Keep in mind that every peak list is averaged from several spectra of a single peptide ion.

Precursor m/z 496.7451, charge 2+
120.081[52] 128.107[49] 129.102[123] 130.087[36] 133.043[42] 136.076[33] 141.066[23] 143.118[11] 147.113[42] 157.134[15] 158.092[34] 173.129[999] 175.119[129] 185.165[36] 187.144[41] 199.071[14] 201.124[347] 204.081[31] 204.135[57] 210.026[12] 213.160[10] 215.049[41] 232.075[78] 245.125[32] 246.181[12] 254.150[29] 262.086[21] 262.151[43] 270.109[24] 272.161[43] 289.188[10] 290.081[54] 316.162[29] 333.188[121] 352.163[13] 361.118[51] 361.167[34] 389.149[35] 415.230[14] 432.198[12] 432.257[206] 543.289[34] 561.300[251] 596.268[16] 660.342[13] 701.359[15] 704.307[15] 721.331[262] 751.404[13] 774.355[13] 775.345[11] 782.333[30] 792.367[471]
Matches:
1) SLAC[Carbamidomethyl]EVASR, 99%
Mods: carbamidomethylation on C4
Calculated monoisotopic mass: 991.4757 Da
Bonds covered: 7 of 8
Residues the ladder does not order: S1-L2
Fragment assignments: 173.129 -> a2, 792.367 -> y7, 201.124 -> b2, 721.331 -> y6, 561.300 -> y5, 432.257 -> y4, 175.119 -> y1, 333.188 -> y3, 232.075 -> internal AC[Carbamidomethyl], 290.081 -> internal C[Carbamidomethyl]E, 361.118 -> internal AC[Carbamidomethyl]E, 262.151 -> y2, 272.161 -> b3, 133.043 -> immonium C(cam), 389.149 -> internal C[Carbamidomethyl]EV, 361.167 -> y6++, 158.092 -> y1-NH3, 543.289 -> y5-H2O, 245.125 -> y2-NH3, 204.081 -> internal AC[Carbamidomethyl]-CO, 316.162 -> y3-NH3, 254.150 -> b3-H2O, 262.086 -> internal C[Carbamidomethyl]E-CO, 704.307 -> y6-NH3, 415.230 -> y4-NH3, 774.355 -> y7-H2O, 352.163 -> y6-H2O++, 775.345 -> y7-NH3

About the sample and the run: Organism(s): Escherichia coli. For these spectra the fragmentation method was HCD.